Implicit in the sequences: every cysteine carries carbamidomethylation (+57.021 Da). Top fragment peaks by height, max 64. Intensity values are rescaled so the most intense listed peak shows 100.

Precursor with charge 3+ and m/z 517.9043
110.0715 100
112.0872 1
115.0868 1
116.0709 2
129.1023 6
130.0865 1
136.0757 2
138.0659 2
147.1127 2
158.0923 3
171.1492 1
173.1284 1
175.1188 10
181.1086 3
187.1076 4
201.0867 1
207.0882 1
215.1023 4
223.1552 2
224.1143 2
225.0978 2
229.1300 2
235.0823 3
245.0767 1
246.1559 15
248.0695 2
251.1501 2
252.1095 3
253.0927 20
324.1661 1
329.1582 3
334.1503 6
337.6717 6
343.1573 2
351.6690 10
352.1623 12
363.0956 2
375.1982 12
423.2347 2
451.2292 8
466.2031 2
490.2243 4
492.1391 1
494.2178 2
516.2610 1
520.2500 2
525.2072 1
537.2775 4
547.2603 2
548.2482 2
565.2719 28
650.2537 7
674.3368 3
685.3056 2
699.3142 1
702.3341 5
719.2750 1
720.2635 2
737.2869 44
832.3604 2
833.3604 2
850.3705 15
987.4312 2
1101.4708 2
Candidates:
1. HDVVNHLSCDEAR [0.99]
Monoisotopic mass: 1550.6896 Da
Matched intensity: 91%
Backbone bonds with an ion: 11 of 12
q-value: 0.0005
Cleavage: one end was not made by the enzyme
Residues whose order the peaks leave open: H1-D2
Matched peaks:
mz,ion
110.0715,imm. H
112.0872,imm. R-17
158.0923,y1-17
175.1188,y1
187.1076,int DV-28
201.0867,int EA
215.1023,int DV
223.1552,int HL-28
224.1143,int NH-28
225.0978,a2
229.1300,y2-17
235.0823,b2-18
245.0767,int DE
246.1559,y2
248.0695,int SC
251.1501,int HL
252.1095,int NH
253.0927,b2
324.1661,a3
334.1503,b3-18
343.1573,b6-17^2+
351.6690,b6^2+
352.1623,b3
363.0956,int SCD
375.1982,y3
423.2347,a4
451.2292,b4
490.2243,y4
492.1391,int SCDE
494.2178,y8^2+
537.2775,a5
547.2603,b5-18
548.2482,b5-17
565.2719,b5
650.2537,y5
674.3368,a6
685.3056,b6-17
699.3142,y12-17^2+
702.3341,b6
719.2750,y6-18
720.2635,y6-17
737.2869,y6
832.3604,y7-18
833.3604,y7-18 iso1
850.3705,y7
987.4312,y8
1101.4708,y9

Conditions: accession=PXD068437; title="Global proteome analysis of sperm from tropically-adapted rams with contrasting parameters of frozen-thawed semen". Sample: Ovis aries. The sample: strain: hair sheep. Digestion protease: trypsin. Acquired on Q Exactive Plus.